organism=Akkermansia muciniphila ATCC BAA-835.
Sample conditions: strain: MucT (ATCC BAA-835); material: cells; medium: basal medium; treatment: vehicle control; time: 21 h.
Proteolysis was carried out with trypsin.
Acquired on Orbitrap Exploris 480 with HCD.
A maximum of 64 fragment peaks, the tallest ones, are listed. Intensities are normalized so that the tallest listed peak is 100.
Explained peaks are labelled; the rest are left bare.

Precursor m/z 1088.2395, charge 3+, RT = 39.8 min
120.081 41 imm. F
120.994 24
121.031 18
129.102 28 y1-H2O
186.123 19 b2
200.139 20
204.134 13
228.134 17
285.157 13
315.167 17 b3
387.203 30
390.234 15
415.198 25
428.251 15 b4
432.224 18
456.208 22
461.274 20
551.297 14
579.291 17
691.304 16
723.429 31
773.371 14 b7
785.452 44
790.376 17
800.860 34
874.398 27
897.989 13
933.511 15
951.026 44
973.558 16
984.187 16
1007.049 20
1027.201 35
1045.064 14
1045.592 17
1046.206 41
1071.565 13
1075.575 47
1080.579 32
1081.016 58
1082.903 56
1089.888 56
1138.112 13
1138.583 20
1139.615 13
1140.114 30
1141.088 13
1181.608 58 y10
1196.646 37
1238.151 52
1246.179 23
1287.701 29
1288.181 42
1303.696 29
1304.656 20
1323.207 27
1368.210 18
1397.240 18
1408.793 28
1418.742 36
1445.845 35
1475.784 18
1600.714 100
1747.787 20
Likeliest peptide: GKEITEDVLEHFAPVIFREAENRVHAQK (tentative, 60%)
Precursor neutral mass: 3261.697 Da